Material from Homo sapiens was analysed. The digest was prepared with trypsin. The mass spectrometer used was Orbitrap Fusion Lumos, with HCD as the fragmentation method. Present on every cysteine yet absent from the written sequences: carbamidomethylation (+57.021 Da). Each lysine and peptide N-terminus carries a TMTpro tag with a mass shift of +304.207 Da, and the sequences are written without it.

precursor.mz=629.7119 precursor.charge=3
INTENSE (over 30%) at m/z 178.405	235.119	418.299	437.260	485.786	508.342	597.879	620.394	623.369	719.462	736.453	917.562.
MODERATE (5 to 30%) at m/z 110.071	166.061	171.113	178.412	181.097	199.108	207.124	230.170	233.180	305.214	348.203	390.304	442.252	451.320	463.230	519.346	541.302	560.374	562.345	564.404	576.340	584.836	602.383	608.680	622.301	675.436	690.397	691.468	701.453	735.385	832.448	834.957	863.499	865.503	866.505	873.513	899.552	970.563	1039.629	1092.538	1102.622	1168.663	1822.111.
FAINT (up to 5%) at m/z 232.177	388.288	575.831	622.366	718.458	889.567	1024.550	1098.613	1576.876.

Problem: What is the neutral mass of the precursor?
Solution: It comes to 1886.114 Da, via (m/z − 1.00728) × 3.

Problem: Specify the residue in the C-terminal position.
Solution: Lysine (K).

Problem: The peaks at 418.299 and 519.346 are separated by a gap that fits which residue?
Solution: Taking the difference yields 101.047, in agreement with threonine (T), residue mass 101.048.

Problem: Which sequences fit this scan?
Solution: ITTVPTPHLDGK
Confidence: secure, 99%
Other contenders: none

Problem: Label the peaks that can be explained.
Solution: 110.07 (immonium H); 171.11 (PT-CO internal); 181.10 (PT-H2O internal); 199.11 (PT internal); 207.12 (PH-CO internal); 235.12 (PH internal); 305.21 (intact tag); 348.20 (PHL internal); 390.30 (a1); 418.30 (b1); 437.26 (y5^2); 451.32 (y1); 463.23 (PHLD internal); 485.79 (y6^2); 508.34 (y2); 519.35 (b2); 575.83 (y8-H2O^2); 576.34 (b8^2); 584.84 (y8^2); 602.38 (b3-H2O); 620.39 (b3); 623.37 (y3); 690.40 (b10^2); 691.47 (a4); 701.45 (b4-H2O); 719.46 (b4); 736.45 (y4); 873.51 (y5); 889.57 (a6); 899.55 (b6-H2O); 917.56 (b6); 970.56 (y6); 1168.66 (y8)